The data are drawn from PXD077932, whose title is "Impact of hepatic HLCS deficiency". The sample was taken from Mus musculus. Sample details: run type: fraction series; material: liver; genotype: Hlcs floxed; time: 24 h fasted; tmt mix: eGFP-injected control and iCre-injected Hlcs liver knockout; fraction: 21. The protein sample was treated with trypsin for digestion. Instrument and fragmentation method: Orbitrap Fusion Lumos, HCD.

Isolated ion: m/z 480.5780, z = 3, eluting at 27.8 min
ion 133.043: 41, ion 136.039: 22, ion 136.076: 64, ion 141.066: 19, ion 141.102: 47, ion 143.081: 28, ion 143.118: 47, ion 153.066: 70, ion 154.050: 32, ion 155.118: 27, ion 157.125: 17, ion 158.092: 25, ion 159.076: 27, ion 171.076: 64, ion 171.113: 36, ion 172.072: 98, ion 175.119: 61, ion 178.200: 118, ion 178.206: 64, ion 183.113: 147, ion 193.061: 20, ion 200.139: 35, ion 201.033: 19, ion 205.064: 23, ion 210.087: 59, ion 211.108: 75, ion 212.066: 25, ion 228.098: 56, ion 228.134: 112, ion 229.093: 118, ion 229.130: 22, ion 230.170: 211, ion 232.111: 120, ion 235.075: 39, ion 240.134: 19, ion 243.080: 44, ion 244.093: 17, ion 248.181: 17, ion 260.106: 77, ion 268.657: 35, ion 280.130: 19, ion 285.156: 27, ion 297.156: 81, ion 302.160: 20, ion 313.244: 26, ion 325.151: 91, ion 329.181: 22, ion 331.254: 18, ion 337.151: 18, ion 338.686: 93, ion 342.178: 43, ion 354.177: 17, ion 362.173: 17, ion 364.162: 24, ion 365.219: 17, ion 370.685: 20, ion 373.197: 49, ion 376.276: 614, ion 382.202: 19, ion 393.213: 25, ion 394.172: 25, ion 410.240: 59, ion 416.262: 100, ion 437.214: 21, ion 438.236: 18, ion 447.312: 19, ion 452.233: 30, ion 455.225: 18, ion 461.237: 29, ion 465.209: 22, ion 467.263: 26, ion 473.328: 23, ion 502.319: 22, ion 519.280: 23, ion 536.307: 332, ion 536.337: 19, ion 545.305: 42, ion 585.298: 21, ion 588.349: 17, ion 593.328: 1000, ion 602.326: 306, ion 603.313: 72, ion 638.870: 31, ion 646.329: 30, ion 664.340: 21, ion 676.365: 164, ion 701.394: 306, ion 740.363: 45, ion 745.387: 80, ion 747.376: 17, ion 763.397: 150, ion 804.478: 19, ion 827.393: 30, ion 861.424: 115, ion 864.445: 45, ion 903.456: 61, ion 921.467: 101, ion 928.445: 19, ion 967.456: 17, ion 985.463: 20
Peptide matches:
1. LNGGLGTSM[+15.9949]GC[+57.0215]K[+229.1629] (near certain, 99%)
Formula: C55[13C]4H103N16[15N]O20S2 | Calculated mass: 1438.7111 Da | Cleavages seen: 10 of 11 | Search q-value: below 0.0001 | Protein match: UTP--glucose-1-phosphate uridylyltransferase (Ugp2, Q91ZJ5) | Protein's organism: Mus musculus | Measured neutral mass: 1438.712 Da | Order not shown by the fragments: L1-N2
What each peak is: 133.043: immonium C(cam); 200.139: a2; 211.108: b2-17; 228.134: b2; 229.093: internal-NGG; 230.170: cleaved tag; 268.657: y2^2+; 285.156: b3; 325.151: b4-17; 329.181: internal-GLGT; 338.686: y4-64^2+; 342.178: b4; 362.173: y4-17^2+; 370.685: y4^2+; 376.276: y1; 438.236: b5-17; 519.280: y2-17; 536.307: y2; 593.328: y3; 676.365: y4-64; 740.363: y4; 763.397: y5-64; 827.393: y5; 864.445: y6-64; 921.467: y7-64; 928.445: y6; 967.456: y7-18; 985.463: y7